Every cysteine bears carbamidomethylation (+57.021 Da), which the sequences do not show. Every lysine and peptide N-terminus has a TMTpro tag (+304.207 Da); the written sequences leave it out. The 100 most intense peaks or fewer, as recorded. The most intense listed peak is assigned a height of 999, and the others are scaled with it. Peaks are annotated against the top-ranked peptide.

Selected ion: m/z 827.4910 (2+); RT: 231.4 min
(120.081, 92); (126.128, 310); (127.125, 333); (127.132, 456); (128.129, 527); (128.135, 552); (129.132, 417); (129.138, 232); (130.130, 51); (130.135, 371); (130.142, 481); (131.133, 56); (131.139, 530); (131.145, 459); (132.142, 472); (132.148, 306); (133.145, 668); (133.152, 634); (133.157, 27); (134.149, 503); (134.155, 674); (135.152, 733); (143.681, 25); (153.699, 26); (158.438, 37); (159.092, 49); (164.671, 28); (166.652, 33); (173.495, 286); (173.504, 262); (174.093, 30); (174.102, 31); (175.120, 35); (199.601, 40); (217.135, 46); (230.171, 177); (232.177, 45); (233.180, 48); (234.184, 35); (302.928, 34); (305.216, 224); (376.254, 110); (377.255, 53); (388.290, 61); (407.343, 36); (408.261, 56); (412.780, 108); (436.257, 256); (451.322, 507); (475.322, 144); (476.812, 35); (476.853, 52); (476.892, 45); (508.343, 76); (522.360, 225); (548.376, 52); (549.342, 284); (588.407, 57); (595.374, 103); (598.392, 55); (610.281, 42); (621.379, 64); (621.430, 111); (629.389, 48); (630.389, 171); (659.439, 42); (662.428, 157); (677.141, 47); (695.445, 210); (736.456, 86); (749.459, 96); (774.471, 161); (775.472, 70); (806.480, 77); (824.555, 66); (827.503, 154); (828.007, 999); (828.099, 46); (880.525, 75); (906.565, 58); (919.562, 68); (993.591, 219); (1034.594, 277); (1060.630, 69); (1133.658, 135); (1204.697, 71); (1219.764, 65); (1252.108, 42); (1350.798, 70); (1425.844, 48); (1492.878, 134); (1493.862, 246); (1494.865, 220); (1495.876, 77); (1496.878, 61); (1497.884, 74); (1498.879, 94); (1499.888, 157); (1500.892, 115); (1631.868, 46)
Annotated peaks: 451.322 y1; 508.343 y2; 595.374 y3; 880.525 y5; 376.254 b1; 475.322 b2; 588.407 b3; 659.439 b4; 774.471 b5; 827.503 precursor++; 159.092 imm(W); 305.216 tag ion; 126.128 reporter ion; 127.125 reporter ion; 127.132 reporter ion; 128.129 reporter ion; 128.135 reporter ion; 129.132 reporter ion; 129.138 reporter ion; 130.130 reporter ion; 130.135 reporter ion; 130.142 reporter ion; 131.133 reporter ion; 131.139 reporter ion; 131.145 reporter ion; 132.142 reporter ion; 132.148 reporter ion; 133.145 reporter ion; 133.152 reporter ion; 133.157 reporter ion; 134.149 reporter ion; 134.155 reporter ion; 135.152 reporter ion; 377.255 b1 13C; 775.472 b5 13C
Ranking: {"AVLADWVSGK": "strong"}
Chemical formula: C64[13C]14H126N14[15N]4O20
Backbone bonds with an ion: 8 of 9
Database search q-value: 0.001
Residues the ladder does not order: W6-V7

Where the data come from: The sample was prepared from Mus musculus. Cleaved with trypsin. The spectra come from Orbitrap Fusion, and fragmentation was by HCD.